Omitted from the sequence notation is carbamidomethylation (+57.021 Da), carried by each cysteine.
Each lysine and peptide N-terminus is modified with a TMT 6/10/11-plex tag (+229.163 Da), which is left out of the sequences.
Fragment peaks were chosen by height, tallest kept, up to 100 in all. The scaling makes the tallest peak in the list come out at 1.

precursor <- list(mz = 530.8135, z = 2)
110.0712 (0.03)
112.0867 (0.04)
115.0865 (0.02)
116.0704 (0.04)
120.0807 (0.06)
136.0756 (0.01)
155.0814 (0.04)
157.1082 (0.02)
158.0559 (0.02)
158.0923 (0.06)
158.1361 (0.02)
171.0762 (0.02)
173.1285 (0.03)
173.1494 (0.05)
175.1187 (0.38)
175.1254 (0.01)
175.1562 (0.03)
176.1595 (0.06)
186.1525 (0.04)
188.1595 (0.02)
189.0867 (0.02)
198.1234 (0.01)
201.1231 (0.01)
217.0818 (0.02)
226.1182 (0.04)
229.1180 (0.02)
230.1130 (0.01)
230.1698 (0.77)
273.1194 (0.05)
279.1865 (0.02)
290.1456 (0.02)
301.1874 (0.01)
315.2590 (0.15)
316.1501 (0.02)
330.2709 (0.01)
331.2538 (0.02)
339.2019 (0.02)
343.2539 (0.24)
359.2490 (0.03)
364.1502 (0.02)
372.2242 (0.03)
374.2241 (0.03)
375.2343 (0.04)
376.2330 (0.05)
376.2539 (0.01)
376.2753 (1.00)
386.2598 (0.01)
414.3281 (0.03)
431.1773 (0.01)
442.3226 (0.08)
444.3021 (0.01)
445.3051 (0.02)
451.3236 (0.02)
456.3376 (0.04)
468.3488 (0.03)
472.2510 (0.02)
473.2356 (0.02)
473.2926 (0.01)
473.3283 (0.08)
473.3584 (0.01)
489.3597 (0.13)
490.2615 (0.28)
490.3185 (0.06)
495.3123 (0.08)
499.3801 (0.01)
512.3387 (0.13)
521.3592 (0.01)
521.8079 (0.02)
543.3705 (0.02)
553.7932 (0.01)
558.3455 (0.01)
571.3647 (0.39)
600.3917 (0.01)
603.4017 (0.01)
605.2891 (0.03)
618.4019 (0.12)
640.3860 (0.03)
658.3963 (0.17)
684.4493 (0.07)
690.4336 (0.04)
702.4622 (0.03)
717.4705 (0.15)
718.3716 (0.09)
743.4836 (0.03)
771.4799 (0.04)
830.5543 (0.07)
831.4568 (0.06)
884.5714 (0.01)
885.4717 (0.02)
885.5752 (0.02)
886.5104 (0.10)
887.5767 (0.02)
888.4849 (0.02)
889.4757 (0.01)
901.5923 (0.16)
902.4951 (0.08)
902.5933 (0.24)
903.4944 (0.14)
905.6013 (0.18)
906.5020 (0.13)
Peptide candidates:
1. ILDSLDR: near certain, 99%
Theoretical neutral mass: 1059.6127 Da; Precursor error: -0.3 ppm; Explained intensity: 42%; Backbone bonds with an ion: 6 of 6; Residues whose order the peaks leave open: none
Fragment ions: 175.1187 -> y1 | 290.1456 -> y2 | 490.2615 -> y4 | 605.2891 -> y5 | 718.3716 -> y6 | 343.2539 -> b1 | 456.3376 -> b2 | 571.3647 -> b3 | 658.3963 -> b4 | 771.4799 -> b5 | 886.5104 -> b6 | 157.1082 -> y1-H2O | 158.0923 -> y1-NH3 | 273.1194 -> y2-NH3 | 472.2510 -> y4-H2O | 473.2356 -> y4-NH3 | 640.3860 -> b4-H2O | 315.2590 -> a1 | 543.3705 -> a3 | 743.4836 -> a5 | 521.8079 -> prec-H2O++ | 316.1501 -> internal LDS | 431.1773 -> internal DSLD | 112.0867 -> immonium R-NH3 | 230.1698 -> whole tag

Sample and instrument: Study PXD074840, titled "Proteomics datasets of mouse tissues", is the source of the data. The sample is from Mus musculus. The sample: strain: C57BL/6N; sex: male and female mixed in TMT set. The peptides come from proteins digested with trypsin. Acquisition details: instrument Orbitrap Exploris 240, fragmentation HCD.